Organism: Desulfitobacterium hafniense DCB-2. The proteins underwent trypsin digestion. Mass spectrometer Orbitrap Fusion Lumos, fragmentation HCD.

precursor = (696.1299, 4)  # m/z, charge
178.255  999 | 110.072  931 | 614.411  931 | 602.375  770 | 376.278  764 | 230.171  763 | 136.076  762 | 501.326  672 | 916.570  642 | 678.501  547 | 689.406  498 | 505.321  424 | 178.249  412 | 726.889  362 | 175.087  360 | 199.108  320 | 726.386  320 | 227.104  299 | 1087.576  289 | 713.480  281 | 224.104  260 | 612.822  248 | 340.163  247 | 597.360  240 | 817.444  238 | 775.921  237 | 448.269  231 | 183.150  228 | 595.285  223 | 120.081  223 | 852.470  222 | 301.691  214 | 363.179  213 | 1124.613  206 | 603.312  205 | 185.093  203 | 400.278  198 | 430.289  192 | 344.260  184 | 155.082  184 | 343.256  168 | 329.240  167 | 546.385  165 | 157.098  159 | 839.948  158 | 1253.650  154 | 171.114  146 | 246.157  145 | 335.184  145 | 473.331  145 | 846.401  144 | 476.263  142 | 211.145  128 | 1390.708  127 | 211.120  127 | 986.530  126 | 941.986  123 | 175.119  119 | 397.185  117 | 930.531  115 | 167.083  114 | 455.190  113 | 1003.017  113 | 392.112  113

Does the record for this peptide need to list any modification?
Yes, the peptide is modified: a TMT 6/10/11-plex tag on the N-terminus and oxidation on M8.

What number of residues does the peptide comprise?
Number of residues: 23.

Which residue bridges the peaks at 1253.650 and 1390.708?
The residue mass of histidine (H) is 137.059, which matches the gap of 137.058.

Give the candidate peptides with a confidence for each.
[+229.1629]-SIALVPTM[+15.9949]GYLHEGHLTLVEEAR
Match confidence: secure, 98%

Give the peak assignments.
175.119 → y1
246.157 → y2
603.312 → y5
817.444 → y7
930.531 → y8
1124.613 → y10
1253.650 → y11
1390.708 → y12
430.289 → b2
501.326 → b3
614.411 → b4
713.480 → b5
473.331 → a3
110.072 → H immonium
136.076 → Y immonium
230.171 → whole tag

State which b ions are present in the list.
b2, b3, b4 and b5.